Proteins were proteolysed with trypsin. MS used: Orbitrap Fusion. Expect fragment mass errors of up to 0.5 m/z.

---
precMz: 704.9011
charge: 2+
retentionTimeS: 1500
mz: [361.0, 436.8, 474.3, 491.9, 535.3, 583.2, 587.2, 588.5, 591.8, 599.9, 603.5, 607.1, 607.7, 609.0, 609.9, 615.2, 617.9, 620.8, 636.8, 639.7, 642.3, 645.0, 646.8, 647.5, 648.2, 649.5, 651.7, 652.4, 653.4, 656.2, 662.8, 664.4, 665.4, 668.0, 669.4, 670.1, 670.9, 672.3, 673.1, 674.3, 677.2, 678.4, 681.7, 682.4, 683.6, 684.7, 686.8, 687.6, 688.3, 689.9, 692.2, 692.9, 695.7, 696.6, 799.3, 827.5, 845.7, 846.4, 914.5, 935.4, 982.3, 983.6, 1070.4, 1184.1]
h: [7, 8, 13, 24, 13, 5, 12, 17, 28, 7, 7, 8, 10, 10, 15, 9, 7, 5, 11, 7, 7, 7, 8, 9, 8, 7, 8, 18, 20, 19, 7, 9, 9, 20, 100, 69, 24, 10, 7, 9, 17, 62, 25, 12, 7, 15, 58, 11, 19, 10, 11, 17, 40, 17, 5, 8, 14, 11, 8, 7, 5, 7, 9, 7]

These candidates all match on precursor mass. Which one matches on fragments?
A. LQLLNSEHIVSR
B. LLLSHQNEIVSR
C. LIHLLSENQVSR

Choice B (LLLSHQNEIVSR). Matched b and y ions by option: 7 for A, 12 for B and 6 for C.

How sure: high
Labelled peaks:
y4	474.3
y8^2	491.9
y5	603.5
precursor-H2O^2	695.7
y7-H2O	827.5
y7	845.7